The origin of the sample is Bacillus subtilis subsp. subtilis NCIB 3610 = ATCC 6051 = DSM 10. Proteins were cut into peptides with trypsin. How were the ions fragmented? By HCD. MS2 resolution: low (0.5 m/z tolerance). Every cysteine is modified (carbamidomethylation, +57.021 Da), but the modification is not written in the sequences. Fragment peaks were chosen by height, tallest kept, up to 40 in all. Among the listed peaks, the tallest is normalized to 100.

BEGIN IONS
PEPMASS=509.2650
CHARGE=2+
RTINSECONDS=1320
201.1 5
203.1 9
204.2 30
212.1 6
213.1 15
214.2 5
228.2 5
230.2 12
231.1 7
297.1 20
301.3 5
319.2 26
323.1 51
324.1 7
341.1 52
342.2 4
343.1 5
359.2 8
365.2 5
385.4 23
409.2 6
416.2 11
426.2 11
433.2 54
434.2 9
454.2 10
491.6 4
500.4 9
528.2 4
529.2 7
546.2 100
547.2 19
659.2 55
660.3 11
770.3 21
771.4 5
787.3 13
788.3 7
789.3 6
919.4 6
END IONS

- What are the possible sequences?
  ETQILNDGK - confident

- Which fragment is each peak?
  204.2 (y2+), 319.2 (y3+), 433.2 (y4+), 546.2 (y5+), 659.2 (y6+), 787.3 (y7+), 359.2 (b3+), 301.3 (y3-H2O+), 416.2 (y4-NH3+), 528.2 (y5-H2O+), 529.2 (y5-NH3+), 770.3 (y7-NH3+), 385.4 (y7-H2O++), 213.1 (b2-H2O+), 341.1 (b3-H2O+), 454.2 (b4-H2O+), 203.1 (a2+), 500.4 (prec-H2O++), 434.2 (y4+ isotope), 547.2 (y5+ isotope), 660.3 (y6+ isotope), 771.4 (y7-NH3+ isotope), 788.3 (y7+ isotope)

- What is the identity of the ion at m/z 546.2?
  m/z 546.2, ion y5+, the last 5 residues (LNDGK), charge 1+.

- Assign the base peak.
  Assignment for m/z 546.2: y5+, i.e. the last 5 residues (LNDGK), charge 1+.

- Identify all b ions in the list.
  b3.